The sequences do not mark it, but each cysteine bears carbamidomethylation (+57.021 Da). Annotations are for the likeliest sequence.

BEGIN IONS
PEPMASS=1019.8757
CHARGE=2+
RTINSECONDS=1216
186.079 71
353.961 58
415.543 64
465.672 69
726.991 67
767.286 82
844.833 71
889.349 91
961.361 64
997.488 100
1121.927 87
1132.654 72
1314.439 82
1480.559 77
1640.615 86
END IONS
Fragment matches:
m/z 767.286: y6
m/z 961.361: y8
m/z 1480.559: y13
m/z 1640.615: y14
m/z 889.349: y15^2+
Putative peptide: TCHCNGNFSGHNCGTCR
How sure: very likely, 90%
Close rivals: nothing close
Modified residues: only the fixed ones; Elemental formula: C76H115N31O28S4; Explained intensity: 35%; Cleavages seen: 5 of 16; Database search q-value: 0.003; Protein: 5,6-dihydroxyindole-2-carboxylic acid oxidase (TYRP1, P17643); Measured neutral mass: 2037.737 Da

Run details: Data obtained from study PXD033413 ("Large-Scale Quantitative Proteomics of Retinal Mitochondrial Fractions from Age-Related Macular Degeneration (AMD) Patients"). Taxonomy: Homo sapiens. Cleavage enzyme: trypsin. Instrument used: Orbitrap Fusion Lumos.